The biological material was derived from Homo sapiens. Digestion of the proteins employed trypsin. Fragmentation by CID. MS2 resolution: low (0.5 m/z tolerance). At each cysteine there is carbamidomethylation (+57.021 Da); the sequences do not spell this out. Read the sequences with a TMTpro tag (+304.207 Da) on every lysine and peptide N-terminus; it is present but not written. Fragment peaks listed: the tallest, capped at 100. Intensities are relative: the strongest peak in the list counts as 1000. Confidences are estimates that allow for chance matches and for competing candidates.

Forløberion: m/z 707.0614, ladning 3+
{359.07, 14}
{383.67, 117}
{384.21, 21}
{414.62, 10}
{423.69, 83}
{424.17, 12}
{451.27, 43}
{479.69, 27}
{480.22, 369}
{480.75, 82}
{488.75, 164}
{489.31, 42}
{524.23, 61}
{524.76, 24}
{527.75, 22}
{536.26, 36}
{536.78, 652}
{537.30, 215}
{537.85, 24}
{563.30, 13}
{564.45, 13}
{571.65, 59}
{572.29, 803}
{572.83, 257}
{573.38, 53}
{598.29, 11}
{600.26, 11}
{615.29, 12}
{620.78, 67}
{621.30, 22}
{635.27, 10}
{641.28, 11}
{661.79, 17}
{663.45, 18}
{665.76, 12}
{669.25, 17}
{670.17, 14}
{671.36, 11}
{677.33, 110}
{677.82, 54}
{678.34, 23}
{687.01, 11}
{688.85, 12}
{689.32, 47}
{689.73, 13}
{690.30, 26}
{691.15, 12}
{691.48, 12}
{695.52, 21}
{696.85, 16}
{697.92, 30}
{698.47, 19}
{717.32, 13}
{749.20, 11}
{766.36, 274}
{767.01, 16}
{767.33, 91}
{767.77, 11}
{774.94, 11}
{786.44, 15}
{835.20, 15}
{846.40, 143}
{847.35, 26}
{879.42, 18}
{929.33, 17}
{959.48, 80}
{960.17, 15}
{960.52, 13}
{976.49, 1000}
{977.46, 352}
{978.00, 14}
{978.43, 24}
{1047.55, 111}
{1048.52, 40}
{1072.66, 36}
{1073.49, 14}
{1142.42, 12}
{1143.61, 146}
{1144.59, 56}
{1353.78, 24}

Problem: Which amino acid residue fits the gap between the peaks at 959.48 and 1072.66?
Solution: Observed 113.18, residue mass 113.08, matched to leucine or isoleucine (L/I).

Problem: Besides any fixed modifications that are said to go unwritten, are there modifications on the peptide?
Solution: No modifications to list.

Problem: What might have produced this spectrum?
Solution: DTPVELLAPLPPYFSR
Estimated confidence: confident, 99%

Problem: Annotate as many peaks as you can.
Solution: {"383.67": "y6^2+", "423.69": "b5^2+", "479.69": "y8-H2O^2+", "480.75": "b6^2+ or y8-NH3^2+", "488.75": "y8^2+", "524.23": "y9^2+", "536.78": "b7^2+", "572.29": "y4", "620.78": "b9^2+", "677.33": "b10^2+", "766.36": "y6", "846.40": "b5", "847.35": "b5 isotope", "959.48": "b6", "976.49": "y8", "977.46": "y8 isotope", "1047.55": "y9", "1048.52": "y9 isotope", "1072.66": "b7", "1073.49": "b7 isotope", "1143.61": "b8", "1144.59": "b8 isotope", "1353.78": "b10"}

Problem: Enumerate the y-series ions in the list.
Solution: y4, y6, y8 and y9.